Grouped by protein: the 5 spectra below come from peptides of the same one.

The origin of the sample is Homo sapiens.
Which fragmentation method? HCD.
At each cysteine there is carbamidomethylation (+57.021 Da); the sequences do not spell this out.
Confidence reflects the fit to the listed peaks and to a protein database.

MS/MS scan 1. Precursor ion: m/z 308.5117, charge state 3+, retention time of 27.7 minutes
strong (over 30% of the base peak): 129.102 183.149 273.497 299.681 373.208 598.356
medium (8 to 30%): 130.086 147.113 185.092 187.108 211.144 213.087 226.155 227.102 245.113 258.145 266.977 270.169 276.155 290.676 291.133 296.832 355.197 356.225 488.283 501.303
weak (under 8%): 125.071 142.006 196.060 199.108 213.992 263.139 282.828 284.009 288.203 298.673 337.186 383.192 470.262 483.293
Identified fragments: 147.113: y1+ +K | 276.155: y2+ +E | 373.208: y3+ +P | 187.108: y3++ | 501.303: y4+ +K | 598.356: y5+ +P | 299.681: y5++ | 356.225: y6++ +I | 270.169: y7+++ +P | 213.087: b2+ +DP | 129.102: y1-H2O+ | 130.086: y1-NH3+ | 258.145: y2-H2O+ | 355.197: y3-H2O+ | 483.293: y4-H2O+ | 290.676: y5-H2O++ | 185.092: a2+ | 183.149: internal PI-CO | 199.108: internal PE-CO | 211.144: internal PI | 226.155: internal PK | 227.102: internal PE
Ranking:
#1 DPIPKPEK, 99%

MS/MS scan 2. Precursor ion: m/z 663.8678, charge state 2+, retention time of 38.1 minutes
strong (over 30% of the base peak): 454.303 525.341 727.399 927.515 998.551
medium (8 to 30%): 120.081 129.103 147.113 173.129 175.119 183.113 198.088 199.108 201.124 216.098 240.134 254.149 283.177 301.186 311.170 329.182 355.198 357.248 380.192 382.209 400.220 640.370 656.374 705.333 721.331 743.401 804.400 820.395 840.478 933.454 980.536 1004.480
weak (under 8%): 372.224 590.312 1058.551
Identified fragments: 147.113: y1+ +K | 357.248: y3+ +PL | 454.303: y4+ +P | 525.341: y5+ +A | 640.370: y6+ +D | 727.399: y7+ +S | 840.478: y8+ +L | 927.515: y9+ +S | 998.551: y10+ +A | 216.098: b3+ +AGS | 329.182: b4+ +L | 400.220: b5+ +A | 129.103: y1-H2O+ | 355.198: y7-H2O++ | 980.536: y10-H2O+ | 198.088: b3-H2O+ | 311.170: b4-H2O+ | 382.209: b5-H2O+ | 301.186: a4+ | 372.224: a5+ | 173.129: internal SL-CO | 183.113: internal SL-H2O | 201.124: internal SL
Ranking:
#1 AGSLASLSDAPPLK, 99%

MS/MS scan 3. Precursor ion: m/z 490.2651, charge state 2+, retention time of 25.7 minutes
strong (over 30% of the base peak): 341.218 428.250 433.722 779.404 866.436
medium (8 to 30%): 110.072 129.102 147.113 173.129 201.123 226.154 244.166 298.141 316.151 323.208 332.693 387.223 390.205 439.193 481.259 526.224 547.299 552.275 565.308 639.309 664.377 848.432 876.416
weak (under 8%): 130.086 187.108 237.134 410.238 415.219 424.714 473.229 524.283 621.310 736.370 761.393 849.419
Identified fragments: 147.113: y1+ +K | 244.166: y2+ +P | 341.218: y3+ +P | 428.250: y4+ +S | 565.308: y5+ +H | 664.377: y6+ +V | 332.693: y6++ | 779.404: y7+ +D | 390.205: y7++ | 866.436: y8+ +S | 433.722: y8++ | 201.123: b2+ +LS | 316.151: b3+ +D | 415.219: b4+ +V | 552.275: b5+ +H | 639.309: b6+ +S | 129.102: y1-H2O+ | 130.086: y1-NH3+ | 226.154: y2-H2O+ | 323.208: y3-H2O+ | 410.238: y4-H2O+ | 547.299: y5-H2O+ | 761.393: y7-H2O+ | 848.432: y8-H2O+ | 424.714: y8-H2O++ | 298.141: b3-H2O+ | 173.129: a2+ | 387.223: a4+ | 524.283: a5+ | 481.259: prec-H2O++ | 237.134: internal VH | 439.193: internal SDVH | 110.072: imm. H
Ranking:
#1 LSDVHSPPK, 99%

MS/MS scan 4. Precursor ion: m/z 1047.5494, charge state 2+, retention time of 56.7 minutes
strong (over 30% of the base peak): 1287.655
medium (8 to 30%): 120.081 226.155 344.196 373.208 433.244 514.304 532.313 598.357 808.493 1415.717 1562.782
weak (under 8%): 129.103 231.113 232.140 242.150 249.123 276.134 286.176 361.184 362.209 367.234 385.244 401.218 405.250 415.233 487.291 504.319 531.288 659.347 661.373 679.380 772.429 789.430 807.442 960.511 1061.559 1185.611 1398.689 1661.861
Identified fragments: 232.140: y2+ +GR | 361.184: y3+ +E | 531.288: y5+ +GL | 659.347: y6+ +Q | 772.429: y7+ +L | 960.511: y9+ +ST | 1061.559: y10+ +T | 1287.655: y12+ +PE | 1415.717: y13+ +Q | 1562.782: y14+ +F | 1661.861: y15+ +V | 249.123: b2+ +FT | 362.209: b3+ +L | 433.244: b4+ +A | 532.313: b5+ +V | 679.380: b6+ +F | 807.442: b7+ +Q | 1398.689: y13-NH3+ | 231.113: b2-H2O+ | 344.196: b3-H2O+ | 415.233: b4-H2O+ | 514.304: b5-H2O+ | 661.373: b6-H2O+ | 789.430: b7-H2O+ | 405.250: a4+ | 504.319: a5+ | 242.150: internal LQ | 276.134: internal FQ | 286.176: internal TLA | 385.244: internal TLAV | 120.081: imm. F
Ranking:
#1 FTLAVFQPETSTLQGLEGR, 99%

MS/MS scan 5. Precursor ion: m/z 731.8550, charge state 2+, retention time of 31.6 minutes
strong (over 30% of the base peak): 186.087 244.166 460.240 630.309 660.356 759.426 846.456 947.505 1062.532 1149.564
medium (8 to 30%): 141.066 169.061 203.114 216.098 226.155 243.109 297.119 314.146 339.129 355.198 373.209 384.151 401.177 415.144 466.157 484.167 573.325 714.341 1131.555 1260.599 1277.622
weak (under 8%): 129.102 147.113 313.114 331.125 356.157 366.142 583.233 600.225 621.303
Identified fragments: 147.113: y1+ +K | 244.166: y2+ +P | 373.209: y3+ +E | 460.240: y4+ +S | 573.325: y5+ +L | 660.356: y6+ +S | 759.426: y7+ +V | 846.456: y8+ +S | 947.505: y9+ +T | 1062.532: y10+ +D | 1149.564: y11+ +S | 1277.622: y12+ +Q | 186.087: b2+ +AN | 314.146: b3+ +Q | 401.177: b4+ +S | 129.102: y1-H2O+ | 226.155: y2-H2O+ | 355.198: y3-H2O+ | 1131.555: y11-H2O+ | 1260.599: y12-NH3+ | 630.309: y12-H2O++ | 169.061: b2-NH3+ | 297.119: b3-NH3+ | 384.151: b4-NH3+ | 600.225: b6-NH3+ | 216.098: internal QS | 243.109: internal NQ | 313.114: internal QSD-H2O | 331.125: internal QSD
Ranking:
#1 ANQSDTSVSLSEPK, 99%

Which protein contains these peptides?
Centrosomal protein 43 (CEP43, O95684).

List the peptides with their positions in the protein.
FTLAVFQPETSTLQGLEGR (89-107), LSDVHSPPK (151-159), ANQSDTSVSLSEPK (199-212), DPIPKPEK (258-265), AGSLASLSDAPPLK (277-290).

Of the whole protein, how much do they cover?
Out of 399 residues, 64; that is 16%.